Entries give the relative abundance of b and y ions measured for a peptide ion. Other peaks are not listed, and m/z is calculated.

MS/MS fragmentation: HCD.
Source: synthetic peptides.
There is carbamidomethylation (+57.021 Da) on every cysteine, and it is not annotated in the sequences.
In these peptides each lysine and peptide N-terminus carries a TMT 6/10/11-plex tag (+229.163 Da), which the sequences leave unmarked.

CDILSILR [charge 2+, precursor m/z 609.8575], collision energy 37
#1 1044.596 ... 21 "b7"
#2 931.512 ... 31 "b6"
#3 829.514 ... 20 "y7"
#4 818.428 ... 82 "b5"
#5 731.396 ... 41 "b4"
#6 714.487 ... 68 "y6"
#7 618.312 ... 48 "b3"
#8 601.403 ... 10 "y5"
#9 505.228 ... 78 "b2"
#10 488.319 ... 10 "y4"
#11 401.287 ... 5 "y3"
#12 390.201 ... 16 "b1"
#13 288.203 ... 8 "y2"
#14 175.119 ... 100 "y1"

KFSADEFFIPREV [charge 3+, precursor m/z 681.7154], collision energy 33
#1 1456.711 ... 4 "y12"
#2 1309.642 ... 5 "y11"
#3 1222.610 ... 5 "y10"
#4 1151.573 ... 9 "y9"
#5 1136.635 ... 3 "b6"
#6 1036.546 ... 31 "y8"
#7 907.504 ... 24 "y7"
#8 772.432 ... 30 "b9++"
#9 760.435 ... 17 "y6"
#10 715.890 ... 66 "b8++"
#11 642.355 ... 54 "b7++"
#12 613.367 ... 12 "y5"
#13 568.821 ... 45 "b6++"
#14 504.300 ... 100 "b5++"
#15 500.283 ... 25 "y4"
#16 446.786 ... 13 "b4++"
#17 411.268 ... 17 "b3++"
#18 367.752 ... 9 "b2++"
#19 294.218 ... 11 "b1++"

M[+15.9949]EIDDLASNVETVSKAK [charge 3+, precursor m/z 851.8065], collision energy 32
#1 1220.761 ... 40 "y7"
#2 1091.719 ... 40 "y6"
#3 990.671 ... 40 "y5"
#4 968.044 ... 20 "y14++"
#5 910.530 ... 60 "y13++"
#6 891.603 ... 100 "y4"
#7 853.017 ... 80 "y12++"
#8 849.386 ... 80 "b5"
#9 804.571 ... 40 "y3"
#10 796.475 ... 60 "y11++"
#11 760.956 ... 40 "y10++"
#12 734.359 ... 20 "b4"
#13 660.419 ... 40 "y8++"
#14 610.884 ... 20 "y7++"
#15 546.363 ... 80 "y6++"
#16 506.248 ... 20 "b2"
#17 495.839 ... 20 "y5++"
#18 447.313 ... 80 "y2"
#19 446.305 ... 60 "y4++"
#20 376.276 ... 80 "y1"

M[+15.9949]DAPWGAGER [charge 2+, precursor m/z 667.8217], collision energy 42
#1 958.438 ... 19 "y9"
#2 903.423 ... 3 "b6"
#3 843.411 ... 100 "y8"
#4 772.374 ... 31 "y7"
#5 675.321 ... 7 "y6"
#6 660.322 ... 5 "b4"
#7 563.270 ... 13 "b3"
#8 492.233 ... 10 "b2"
#9 489.242 ... 16 "y5"
#10 432.220 ... 7 "y4"
#11 386.690 ... 2 "y7++"
#12 377.206 ... 2 "b1"
#13 361.183 ... 8 "y3"
#14 304.162 ... 3 "y2"
#15 175.119 ... 64 "y1"